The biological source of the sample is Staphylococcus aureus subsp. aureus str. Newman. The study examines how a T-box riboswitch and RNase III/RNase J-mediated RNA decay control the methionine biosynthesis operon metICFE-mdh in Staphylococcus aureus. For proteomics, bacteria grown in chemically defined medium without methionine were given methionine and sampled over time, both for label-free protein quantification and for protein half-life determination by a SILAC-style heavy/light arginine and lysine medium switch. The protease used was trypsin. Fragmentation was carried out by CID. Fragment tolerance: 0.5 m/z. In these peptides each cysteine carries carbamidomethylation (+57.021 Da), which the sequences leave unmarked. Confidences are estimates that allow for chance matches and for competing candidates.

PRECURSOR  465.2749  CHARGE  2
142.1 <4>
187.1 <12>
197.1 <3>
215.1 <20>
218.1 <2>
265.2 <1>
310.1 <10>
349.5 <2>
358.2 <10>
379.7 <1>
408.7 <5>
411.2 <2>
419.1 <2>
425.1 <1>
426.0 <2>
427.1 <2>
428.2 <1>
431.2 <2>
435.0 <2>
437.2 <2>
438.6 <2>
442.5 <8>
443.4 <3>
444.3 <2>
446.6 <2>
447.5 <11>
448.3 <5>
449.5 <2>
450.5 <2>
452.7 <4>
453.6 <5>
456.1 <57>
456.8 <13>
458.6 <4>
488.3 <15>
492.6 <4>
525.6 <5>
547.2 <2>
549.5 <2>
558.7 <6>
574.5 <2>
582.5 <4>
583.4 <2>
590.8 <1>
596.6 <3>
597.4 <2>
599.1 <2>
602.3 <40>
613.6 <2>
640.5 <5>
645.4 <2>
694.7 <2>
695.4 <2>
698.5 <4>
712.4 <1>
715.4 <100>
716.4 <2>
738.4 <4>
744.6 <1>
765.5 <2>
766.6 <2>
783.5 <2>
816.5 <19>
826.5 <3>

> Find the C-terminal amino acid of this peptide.
That is lysine (K).

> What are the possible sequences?
ITINGNVAK (confidence 99%)

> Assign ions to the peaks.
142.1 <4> [unknown]
187.1 <12> [a(2)+]
197.1 <3> [b(2)-H2O+]
215.1 <20> [b(2)+]
218.1 <2> [y(2)+]
265.2 <1> [unknown]
310.1 <10> [b(3)-H2O+]
349.5 <2> [unknown]
358.2 <10> [y(7)++]
379.7 <1> [unknown]
408.7 <5> [y(8)++]
411.2 <2> [unknown]
419.1 <2> [unknown]
425.1 <1> [unknown]
426.0 <2> [unknown]
427.1 <2> [unknown]
428.2 <1> [unknown]
431.2 <2> [y(4)+]
435.0 <2> [unknown]
437.2 <2> [unknown]
438.6 <2> [unknown]
442.5 <8> [unknown]
443.4 <3> [unknown]
444.3 <2> [unknown]
446.6 <2> [unknown]
447.5 <11> [unknown]
448.3 <5> [unknown]
449.5 <2> [unknown]
450.5 <2> [unknown]
452.7 <4> [unknown]
453.6 <5> [unknown]
456.1 <57> [parent-H2O++]
456.8 <13> [unknown]
458.6 <4> [unknown]
488.3 <15> [y(5)+]
492.6 <4> [unknown]
525.6 <5> [unknown]
547.2 <2> [unknown]
549.5 <2> [unknown]
558.7 <6> [unknown]
574.5 <2> [unknown]
582.5 <4> [unknown]
583.4 <2> [unknown]
590.8 <1> [unknown]
596.6 <3> [unknown]
597.4 <2> [unknown]
599.1 <2> [unknown]
602.3 <40> [y(6)+]
613.6 <2> [unknown]
640.5 <5> [unknown]
645.4 <2> [unknown]
694.7 <2> [unknown]
695.4 <2> [unknown]
698.5 <4> [y(7)-NH3+]
712.4 <1> [unknown]
715.4 <100> [y(7)+]
716.4 <2> [y(7)+ iso1]
738.4 <4> [unknown]
744.6 <1> [unknown]
765.5 <2> [unknown]
766.6 <2> [unknown]
783.5 <2> [b(8)+]
816.5 <19> [y(8)+]
826.5 <3> [unknown]

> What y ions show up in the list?
y2, y4, y5, y6, y7 and y8.

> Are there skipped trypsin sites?
None were missed.